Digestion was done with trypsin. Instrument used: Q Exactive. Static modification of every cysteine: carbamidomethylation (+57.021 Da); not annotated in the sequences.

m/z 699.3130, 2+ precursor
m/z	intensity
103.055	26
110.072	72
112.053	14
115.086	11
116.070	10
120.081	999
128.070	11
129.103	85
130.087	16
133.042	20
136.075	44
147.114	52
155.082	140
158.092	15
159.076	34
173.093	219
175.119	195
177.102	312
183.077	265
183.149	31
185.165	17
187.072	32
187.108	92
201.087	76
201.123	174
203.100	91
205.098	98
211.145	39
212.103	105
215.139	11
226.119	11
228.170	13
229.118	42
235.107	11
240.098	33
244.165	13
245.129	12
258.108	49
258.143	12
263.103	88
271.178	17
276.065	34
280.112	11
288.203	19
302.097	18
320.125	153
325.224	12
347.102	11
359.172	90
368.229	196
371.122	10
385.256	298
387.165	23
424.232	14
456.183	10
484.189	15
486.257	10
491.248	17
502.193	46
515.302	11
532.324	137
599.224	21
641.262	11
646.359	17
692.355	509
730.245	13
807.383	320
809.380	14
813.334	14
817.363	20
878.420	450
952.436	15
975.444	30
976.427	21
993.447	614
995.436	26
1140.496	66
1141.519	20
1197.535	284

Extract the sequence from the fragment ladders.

The precursor's neutral mass is 1396.611 Da, given m/z 699.3130 and charge 2+.

y-ion series, C-terminus onward, starting at 19.018 (water plus a proton):
y1 175.119: +156.101 = R
y2 288.203: +113.084 = L/I
y3 385.256: +97.053 = P
y4 532.324: +147.068 = F
y5 692.355: +160.031 = C(+57.02)
y6 807.383: +115.028 = D
y7 878.420: +71.037 = A
y8 993.447: +115.027 = D
y10 1197.535: +204.088 = maybe F + G; order not shown
From the final y ion to the whole peptide (MH+): 200.08 = maybe A + E; order not shown

Beginning at a proton (1.007), read the b ions from the N-terminus:
b2 201.087: +200.080 = maybe A + E; order not shown
b3 258.108: +57.021 = G

b 258.108 plus y 993.447 differs from the neutral mass plus two protons by 147.07 = F

That gives <200.080>GFDADCFPLR; these steps do not settle the rest. Leu and Ile weigh the same, so both are written L.

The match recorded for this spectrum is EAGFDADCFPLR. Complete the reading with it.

EA weighs 200.080, for the gap of 200.080.
Calculated mass 1396.608 Da; observed 1396.611 Da.

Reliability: 99%
Peak labels: y1 at 175.119; y2 at 288.203; y3 at 385.256; y4 at 532.324; y5 at 692.355; y6 at 807.383; y7 at 878.420; y8 at 993.447; y10 at 1197.535; b2 at 201.087; b3 at 258.108; y1-NH3 at 158.092; y2-NH3 at 271.178; y3-NH3 at 368.229; y4-NH3 at 515.302; y8-H2O at 975.444; y8-NH3 at 976.427; b2-H2O at 183.077; b3-H2O at 240.098; b4-H2O at 387.165; b5-H2O at 502.193; a2 at 173.093; int. DA-CO at 159.076; int. GF-CO at 177.102; int. PL-CO at 183.149; int. DA at 187.072; int. GF at 205.098; int. PL at 211.145; int. FD-CO at 235.107; int. FP at 245.129; int. FD at 263.103; int. DC at 276.065; int. DAD at 302.097; int. GFD at 320.125; int. ADC at 347.102; immonium F at 120.081; immonium C(cam) at 133.042